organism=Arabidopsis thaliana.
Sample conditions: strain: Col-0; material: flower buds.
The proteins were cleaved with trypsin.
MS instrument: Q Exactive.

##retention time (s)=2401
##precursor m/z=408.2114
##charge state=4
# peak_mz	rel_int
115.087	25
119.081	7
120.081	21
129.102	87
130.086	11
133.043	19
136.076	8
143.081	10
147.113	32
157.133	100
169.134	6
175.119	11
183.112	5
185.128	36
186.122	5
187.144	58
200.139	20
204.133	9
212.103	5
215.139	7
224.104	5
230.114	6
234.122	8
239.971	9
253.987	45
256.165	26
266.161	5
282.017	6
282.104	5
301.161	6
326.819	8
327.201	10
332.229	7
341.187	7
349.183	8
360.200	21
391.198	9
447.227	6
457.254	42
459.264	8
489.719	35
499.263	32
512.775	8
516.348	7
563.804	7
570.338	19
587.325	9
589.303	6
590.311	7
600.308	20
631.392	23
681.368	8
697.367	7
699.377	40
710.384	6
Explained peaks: {"y1+": 147.113, "y2+": 204.133, "y3+": 332.229, "y5+": 570.338, "y6+": 699.377, "y8++": 457.254, "b2+": 185.128, "b3+": 256.165, "b4+": 327.201, "y1-H2O+": 129.102, "y1-NH3+": 130.086, "y2-H2O+": 186.122, "y6-H2O+": 681.368, "y6-H2O++": 341.187, "y9-H2O++": 512.775, "a2+": 157.133, "Imm-C(cam)": 133.043}
Best candidate: AIAAC[Carbamidomethyl]TETIETHKGK (0.99)
Formula: C68H116N20O24S | Share of listed intensity explained: 48% | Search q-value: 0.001 | Order taken from the database: A1-I2, C5-E7, T8-I9, T11-H12